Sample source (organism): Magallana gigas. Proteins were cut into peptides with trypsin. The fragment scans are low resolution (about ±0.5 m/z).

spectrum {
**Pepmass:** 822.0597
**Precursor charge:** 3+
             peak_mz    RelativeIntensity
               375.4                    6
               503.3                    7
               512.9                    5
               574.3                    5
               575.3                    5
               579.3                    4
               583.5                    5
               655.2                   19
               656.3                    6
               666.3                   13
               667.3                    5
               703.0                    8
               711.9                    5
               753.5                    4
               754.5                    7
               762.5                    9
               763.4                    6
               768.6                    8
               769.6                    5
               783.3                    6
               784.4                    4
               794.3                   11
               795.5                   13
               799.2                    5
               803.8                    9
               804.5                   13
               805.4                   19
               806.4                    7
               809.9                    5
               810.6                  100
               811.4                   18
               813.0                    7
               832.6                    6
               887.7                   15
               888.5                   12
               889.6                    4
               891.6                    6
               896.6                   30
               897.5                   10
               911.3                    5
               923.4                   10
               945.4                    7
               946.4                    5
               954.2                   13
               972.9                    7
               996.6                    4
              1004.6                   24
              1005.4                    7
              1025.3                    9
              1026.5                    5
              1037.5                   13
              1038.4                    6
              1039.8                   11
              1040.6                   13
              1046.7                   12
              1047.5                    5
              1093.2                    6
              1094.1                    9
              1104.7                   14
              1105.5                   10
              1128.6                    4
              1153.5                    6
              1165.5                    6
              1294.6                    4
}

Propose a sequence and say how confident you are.
QQEATDQKIQEQNEQYQLSR
Reliability: 99%
Alternatives: none

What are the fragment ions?
375.4: y3; 503.3: y4; 655.2: b6-H2O; 666.3: y5; 667.3: y5 iso1; 711.9: y11++; 762.5: b13-H2O++; 768.6: y12++; 783.3: b7-H2O; 794.3: y6; 832.6: y13++; 896.6: y14++; 911.3: b8-H2O; 923.4: y7; 954.2: y15++; 1004.6: y16++; 1037.5: y8; 1038.4: y8 iso1; 1039.8: y17++; 1104.7: y18++; 1165.5: y9; 1294.6: y10

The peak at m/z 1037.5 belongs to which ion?
The peak at m/z 1037.5 comes from y8, that is, the last 8 residues (NEQYQLSR), charge 1+.

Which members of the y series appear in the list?
y3, y4, y5, y6, y7, y8, y9, y10, y11, y12, y13, y14, y15, y16, y17 and y18.